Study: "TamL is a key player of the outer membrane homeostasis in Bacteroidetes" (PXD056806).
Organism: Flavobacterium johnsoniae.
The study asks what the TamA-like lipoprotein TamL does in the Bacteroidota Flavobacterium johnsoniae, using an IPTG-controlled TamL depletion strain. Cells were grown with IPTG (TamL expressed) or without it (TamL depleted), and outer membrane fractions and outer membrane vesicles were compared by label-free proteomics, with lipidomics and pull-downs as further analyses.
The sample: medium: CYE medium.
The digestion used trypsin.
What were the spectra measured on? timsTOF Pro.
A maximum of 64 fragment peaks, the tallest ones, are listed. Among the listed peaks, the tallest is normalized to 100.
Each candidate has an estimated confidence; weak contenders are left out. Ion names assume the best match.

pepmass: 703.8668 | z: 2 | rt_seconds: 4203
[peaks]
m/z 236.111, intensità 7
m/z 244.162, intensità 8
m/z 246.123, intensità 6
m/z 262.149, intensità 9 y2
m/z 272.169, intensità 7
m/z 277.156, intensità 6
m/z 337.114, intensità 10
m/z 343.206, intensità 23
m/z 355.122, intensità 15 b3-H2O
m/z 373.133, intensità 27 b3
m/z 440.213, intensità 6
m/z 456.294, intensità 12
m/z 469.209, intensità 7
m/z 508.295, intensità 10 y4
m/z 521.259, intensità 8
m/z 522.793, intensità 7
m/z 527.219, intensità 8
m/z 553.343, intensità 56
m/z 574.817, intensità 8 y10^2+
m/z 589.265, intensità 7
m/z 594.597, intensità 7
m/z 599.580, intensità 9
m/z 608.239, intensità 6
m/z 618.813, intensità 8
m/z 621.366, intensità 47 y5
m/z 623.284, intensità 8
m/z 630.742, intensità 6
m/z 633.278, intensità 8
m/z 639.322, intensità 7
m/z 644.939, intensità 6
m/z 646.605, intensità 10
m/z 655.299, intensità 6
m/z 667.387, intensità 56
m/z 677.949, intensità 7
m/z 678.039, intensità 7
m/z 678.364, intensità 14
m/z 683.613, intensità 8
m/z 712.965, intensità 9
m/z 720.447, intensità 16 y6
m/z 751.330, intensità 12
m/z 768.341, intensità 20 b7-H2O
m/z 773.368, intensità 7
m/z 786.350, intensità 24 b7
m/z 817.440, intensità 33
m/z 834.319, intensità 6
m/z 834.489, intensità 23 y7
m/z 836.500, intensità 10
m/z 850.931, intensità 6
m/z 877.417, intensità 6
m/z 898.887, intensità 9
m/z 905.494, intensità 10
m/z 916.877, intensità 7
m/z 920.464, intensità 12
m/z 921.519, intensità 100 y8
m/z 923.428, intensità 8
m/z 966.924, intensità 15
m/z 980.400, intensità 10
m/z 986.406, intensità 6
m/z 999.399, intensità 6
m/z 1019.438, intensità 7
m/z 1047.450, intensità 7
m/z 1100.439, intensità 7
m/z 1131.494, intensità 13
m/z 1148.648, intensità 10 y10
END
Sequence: EENLSNVLVFSR
P(correct): 99%
Could also be: none in contention
PTMs: none
Elemental formula: C61H99N17O21
Mass error: -0.8 ppm
Bonds covered: 8 of 11
Protein match: DEAD-box ATP-dependent RNA helicase RhpA (SAMN05444388_10243, A0A1M5ICJ9)
Location: 242-253
Species: Flavobacterium johnsoniae
Observed mass: 1405.719 Da
Order not fixed by the main ion series: V9-F10, S11-R12